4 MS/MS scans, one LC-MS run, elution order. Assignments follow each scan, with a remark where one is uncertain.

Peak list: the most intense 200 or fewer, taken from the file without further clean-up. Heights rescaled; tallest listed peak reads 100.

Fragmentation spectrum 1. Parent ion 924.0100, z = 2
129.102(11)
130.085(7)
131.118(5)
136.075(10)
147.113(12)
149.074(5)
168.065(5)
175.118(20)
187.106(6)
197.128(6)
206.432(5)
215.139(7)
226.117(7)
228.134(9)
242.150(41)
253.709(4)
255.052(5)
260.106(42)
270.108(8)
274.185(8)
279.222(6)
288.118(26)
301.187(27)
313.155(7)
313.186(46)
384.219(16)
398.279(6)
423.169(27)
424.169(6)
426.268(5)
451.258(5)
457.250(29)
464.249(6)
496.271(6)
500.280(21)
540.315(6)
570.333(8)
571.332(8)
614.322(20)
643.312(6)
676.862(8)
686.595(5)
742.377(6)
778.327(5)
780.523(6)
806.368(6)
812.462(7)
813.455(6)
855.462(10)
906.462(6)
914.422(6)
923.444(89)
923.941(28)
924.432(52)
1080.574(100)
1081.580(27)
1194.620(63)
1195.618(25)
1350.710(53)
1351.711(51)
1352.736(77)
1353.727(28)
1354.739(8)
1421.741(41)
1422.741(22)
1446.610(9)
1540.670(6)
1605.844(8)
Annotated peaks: 175.118 (y1), 274.185 (y2), 500.280 (y4), 614.322 (y5), 742.377 (y6), 855.462 (y7), 1080.574 (y9), 1194.620 (y10), 1350.710 (y12), 1421.741 (y13), 1605.844 (y15), 242.150 (b2), 313.186 (b3), 426.268 (b4), 226.117 (internal PQ), 228.134 (internal AGV), 1081.580 (y9 isotope), 1195.618 (y10 isotope), 1351.711 (y12 isotope), 1422.741 (y13 isotope)
Rank 1: LQALAGVNPQLQNPEVR
Posterior probability: 0.99
Close rivals: none in contention
Precursor mass error: -0.4 ppm
Cleavages seen: 12 of 16
Observed mass: 1846.005 Da
Stretches of unproven order: L1-Q2, G6-V7, P9-Q10, P14-E15

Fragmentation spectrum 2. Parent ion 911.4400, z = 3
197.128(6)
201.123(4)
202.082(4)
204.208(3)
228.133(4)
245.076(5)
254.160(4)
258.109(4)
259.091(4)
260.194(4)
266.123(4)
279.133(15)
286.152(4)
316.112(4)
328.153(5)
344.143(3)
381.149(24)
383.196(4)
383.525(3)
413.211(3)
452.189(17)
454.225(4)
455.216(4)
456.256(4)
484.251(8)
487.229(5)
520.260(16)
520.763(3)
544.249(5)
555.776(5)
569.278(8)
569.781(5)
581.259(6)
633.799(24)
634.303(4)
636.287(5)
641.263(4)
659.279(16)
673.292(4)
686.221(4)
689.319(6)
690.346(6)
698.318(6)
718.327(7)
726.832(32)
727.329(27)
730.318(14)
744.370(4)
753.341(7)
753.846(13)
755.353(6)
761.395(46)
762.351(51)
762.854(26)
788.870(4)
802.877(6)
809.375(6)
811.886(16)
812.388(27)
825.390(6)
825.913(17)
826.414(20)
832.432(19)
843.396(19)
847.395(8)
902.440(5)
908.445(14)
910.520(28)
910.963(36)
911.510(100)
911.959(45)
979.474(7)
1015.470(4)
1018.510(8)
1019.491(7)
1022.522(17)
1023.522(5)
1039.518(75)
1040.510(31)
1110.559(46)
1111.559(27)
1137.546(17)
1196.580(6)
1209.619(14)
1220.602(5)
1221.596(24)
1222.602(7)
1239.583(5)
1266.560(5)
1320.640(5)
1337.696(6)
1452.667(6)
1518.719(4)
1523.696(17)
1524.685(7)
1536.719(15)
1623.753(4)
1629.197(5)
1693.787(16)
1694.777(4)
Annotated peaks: 279.133 (y2), 487.229 (y4), 544.249 (y5), 659.279 (y6), 730.318 (y7), 843.396 (y8), 1039.518 (y10), 520.260 (y10²⁺), 1110.559 (y11), 555.776 (y11²⁺), 1209.619 (y12), 1337.696 (y14), 254.160 (b2), 383.196 (b3), 484.251 (b4), 755.353 (b7), 812.388 (b8), 455.216 (b9²⁺), 1022.522 (b10), 1137.546 (b11), 569.278 (b11²⁺), 633.799 (b12²⁺), 698.318 (b13²⁺), 1452.667 (b14), 726.832 (b14²⁺), 1523.696 (b15), 762.351 (b15²⁺), 811.886 (b16²⁺), 1693.787 (b17), 847.395 (b17²⁺), 1320.640 (y14-NH3), 689.319 (b13-H2O²⁺), 718.327 (b14-NH3²⁺), 753.341 (b15-H2O²⁺), 753.846 (b15-NH3²⁺), 802.877 (b16-H2O²⁺), 456.256 (a4), 197.128 (internal PV), 228.133 (internal GAV), 245.076 (internal DE), 258.109 (internal EGA), 259.091 (internal EE), 266.123 (internal GHA), 316.112 (internal EEG), 381.149 (internal AN(deam)GH), 520.763 (y10²⁺ isotope), 569.781 (b11²⁺ isotope), 634.303 (b12²⁺ isotope), 727.329 (b14²⁺ isotope), 762.854 (b15²⁺ isotope), 1023.522 (b10 isotope), 1111.559 (y11 isotope), 1694.777 (b17 isotope)
Rank 1: RPETPSSGPLDEEGAVAPVLAN(deam)GHAPY
Posterior probability: 0.99
Close rivals: none in contention
Precursor mass error: -3.9 ppm
Cleavages seen: 20 of 26
Observed mass: 2731.298 Da
Stretches of unproven order: R1-P2, P5-S7, P18-V19, H24-A25, P26-Y27

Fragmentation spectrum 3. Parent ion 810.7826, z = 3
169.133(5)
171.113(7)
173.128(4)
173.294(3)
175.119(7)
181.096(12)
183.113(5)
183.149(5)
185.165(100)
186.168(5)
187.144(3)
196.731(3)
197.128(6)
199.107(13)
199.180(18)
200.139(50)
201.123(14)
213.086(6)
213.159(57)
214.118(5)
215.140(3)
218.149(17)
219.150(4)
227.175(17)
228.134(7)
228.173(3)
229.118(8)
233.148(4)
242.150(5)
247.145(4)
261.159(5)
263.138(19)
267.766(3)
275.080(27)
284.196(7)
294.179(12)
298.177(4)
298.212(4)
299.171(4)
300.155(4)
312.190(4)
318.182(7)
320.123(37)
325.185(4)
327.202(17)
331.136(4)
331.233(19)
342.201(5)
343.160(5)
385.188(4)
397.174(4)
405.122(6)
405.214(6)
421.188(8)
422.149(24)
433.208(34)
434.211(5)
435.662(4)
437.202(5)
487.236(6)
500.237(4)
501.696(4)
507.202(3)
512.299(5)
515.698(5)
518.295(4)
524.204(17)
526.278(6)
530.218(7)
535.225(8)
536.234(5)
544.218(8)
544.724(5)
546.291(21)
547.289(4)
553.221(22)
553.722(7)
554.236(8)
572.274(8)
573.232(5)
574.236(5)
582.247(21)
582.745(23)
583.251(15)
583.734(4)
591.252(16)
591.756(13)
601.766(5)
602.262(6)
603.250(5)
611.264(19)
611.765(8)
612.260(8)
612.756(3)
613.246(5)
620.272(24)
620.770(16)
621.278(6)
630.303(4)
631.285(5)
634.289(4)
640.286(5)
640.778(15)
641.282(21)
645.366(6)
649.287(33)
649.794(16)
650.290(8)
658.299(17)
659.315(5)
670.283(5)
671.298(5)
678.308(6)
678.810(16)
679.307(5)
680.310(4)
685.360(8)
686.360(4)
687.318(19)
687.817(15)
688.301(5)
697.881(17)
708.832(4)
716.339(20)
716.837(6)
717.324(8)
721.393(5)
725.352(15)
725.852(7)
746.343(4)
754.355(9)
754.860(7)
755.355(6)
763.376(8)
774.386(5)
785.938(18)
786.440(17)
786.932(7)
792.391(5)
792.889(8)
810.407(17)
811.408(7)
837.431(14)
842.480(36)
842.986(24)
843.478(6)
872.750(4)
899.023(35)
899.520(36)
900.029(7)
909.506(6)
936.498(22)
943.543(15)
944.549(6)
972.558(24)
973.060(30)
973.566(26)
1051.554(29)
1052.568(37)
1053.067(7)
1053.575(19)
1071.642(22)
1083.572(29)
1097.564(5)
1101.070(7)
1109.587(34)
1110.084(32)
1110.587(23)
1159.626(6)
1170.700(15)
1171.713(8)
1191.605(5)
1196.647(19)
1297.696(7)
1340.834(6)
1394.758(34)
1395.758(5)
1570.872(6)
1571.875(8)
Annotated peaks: 218.149 (y2), 331.233 (y3), 943.543 (y9), 1071.642 (y10), 1170.700 (y11), 1570.872 (y15), 785.938 (y15²⁺), 842.480 (y16²⁺), 899.023 (y17²⁺), 972.558 (y18²⁺), 1052.568 (y19²⁺), 1109.587 (y20²⁺), 213.159 (b2), 327.202 (b3), 487.236 (b4), 200.139 (y2-H2O), 201.123 (y2-NH3), 1101.070 (y20-NH3²⁺), 185.165 (a2), 298.212 (internal LAI), 342.201 (internal LID), 421.188 (internal C(cam)FL), 422.149 (internal NC(cam)F), 186.168 (a2 isotope), 786.440 (y15²⁺ isotope), 842.986 (y16²⁺ isotope), 899.520 (y17²⁺ isotope), 900.029 (y17²⁺ 2nd isotope), 944.549 (y9 isotope), 973.060 (y18²⁺ isotope), 973.566 (y18²⁺ 2nd isotope), 1053.067 (y19²⁺ isotope), 1110.084 (y20²⁺ isotope), 1110.587 (y20²⁺ 2nd isotope), 1171.713 (y11 isotope), 1571.875 (y15 isotope)
Rank 1: IVNC(cam)FLIDDAVVKDEALAILAK
Posterior probability: 0.99
Close rivals: none in contention
Precursor mass error: +0.8 ppm
Cleavages seen: 11 of 21
Observed mass: 2429.326 Da
Stretches of unproven order: I1-V2, D8-V11, D14-I19, A21-K22

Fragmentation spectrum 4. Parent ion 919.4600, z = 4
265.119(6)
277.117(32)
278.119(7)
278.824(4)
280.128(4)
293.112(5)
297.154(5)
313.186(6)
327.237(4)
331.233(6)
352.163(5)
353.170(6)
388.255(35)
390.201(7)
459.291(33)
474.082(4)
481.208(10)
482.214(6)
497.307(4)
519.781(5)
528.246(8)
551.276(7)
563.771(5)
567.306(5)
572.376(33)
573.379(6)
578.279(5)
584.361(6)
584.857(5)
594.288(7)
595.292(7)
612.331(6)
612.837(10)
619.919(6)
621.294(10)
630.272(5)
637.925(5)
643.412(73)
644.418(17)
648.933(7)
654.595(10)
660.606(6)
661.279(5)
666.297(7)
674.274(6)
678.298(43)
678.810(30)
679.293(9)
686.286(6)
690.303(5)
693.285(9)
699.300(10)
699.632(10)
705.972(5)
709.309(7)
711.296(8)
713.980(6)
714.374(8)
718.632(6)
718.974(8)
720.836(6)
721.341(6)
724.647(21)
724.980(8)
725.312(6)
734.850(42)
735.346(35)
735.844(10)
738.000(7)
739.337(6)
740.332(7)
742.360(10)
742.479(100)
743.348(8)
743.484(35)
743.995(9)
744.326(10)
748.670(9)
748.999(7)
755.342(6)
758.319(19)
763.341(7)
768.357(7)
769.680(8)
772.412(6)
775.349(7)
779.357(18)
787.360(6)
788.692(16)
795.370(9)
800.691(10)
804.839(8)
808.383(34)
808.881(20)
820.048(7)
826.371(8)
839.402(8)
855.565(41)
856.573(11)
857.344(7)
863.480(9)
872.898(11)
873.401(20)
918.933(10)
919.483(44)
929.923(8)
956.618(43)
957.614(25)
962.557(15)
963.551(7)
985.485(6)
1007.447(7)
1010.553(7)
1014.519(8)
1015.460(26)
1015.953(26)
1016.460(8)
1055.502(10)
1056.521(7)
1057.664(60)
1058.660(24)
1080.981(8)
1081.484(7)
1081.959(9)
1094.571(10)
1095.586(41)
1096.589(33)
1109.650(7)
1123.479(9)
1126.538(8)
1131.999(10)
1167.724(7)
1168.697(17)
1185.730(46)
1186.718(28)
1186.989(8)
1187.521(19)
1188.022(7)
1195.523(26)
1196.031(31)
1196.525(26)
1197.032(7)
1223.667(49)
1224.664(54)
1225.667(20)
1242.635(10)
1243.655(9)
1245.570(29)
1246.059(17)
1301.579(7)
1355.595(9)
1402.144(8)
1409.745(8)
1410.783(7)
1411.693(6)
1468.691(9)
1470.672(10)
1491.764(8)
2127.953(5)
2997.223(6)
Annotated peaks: 331.233 (y3), 388.255 (y4), 459.291 (y5), 572.376 (y6), 643.412 (y7), 742.479 (y8), 855.565 (y9), 956.618 (y10), 1057.664 (y11), 1185.730 (y12), 551.276 (b5), 666.297 (b6), 390.201 (b7²⁺), 1055.502 (b9), 528.246 (b9²⁺), 1126.538 (b10), 563.771 (b10²⁺), 1355.595 (b12), 678.298 (b12²⁺), 1468.691 (b13), 734.850 (b13²⁺), 808.383 (b14²⁺), 872.898 (b15²⁺), 929.923 (b16²⁺), 1015.460 (b18²⁺), 1080.981 (b19²⁺), 1245.570 (b22²⁺), 873.401 (b23³⁺), 1167.724 (y12-H2O), 1168.697 (y12-NH3), 584.361 (y12-H2O²⁺), 1187.521 (b21-NH3²⁺), 1402.144 (b25-NH3²⁺), 277.117 (internal FE), 313.186 (internal ALAG), 739.337 (internal PHDIFE), 278.119 (internal FE isotope), 573.379 (y6 isotope), 584.857 (y12-H2O²⁺ isotope), 644.418 (y7 isotope), 735.346 (b13²⁺ isotope), 735.844 (b13²⁺ 2nd isotope), 743.484 (y8 isotope), 808.881 (b14²⁺ isotope), 856.573 (y9 isotope), 957.614 (y10 isotope), 1015.953 (b18²⁺ isotope), 1016.460 (b18²⁺ 2nd isotope), 1058.660 (y11 isotope), 1081.484 (b19²⁺ isotope), 1188.022 (b21-NH3²⁺ isotope)
Rank 1: GMKPHDIFEANDLFENGNMTQ(deam)VQTTLVALAGLAK
Posterior probability: 0.50
Close rivals: GMKPHDIFEANDLFENGNMTQVQTTLVALAGLAK picked at isotope +1, 0.30; GMKPHDIFEANDLFENGNMTQVQ(deam)TTLVALAGLAK, 0.10
Observed mass: 3673.811 Da

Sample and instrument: Source species: Homo sapiens. The sample: material: cultured cells; medium: RPMI 1640 with 10% fetal calf serum. Peptides were fragmented with HCD.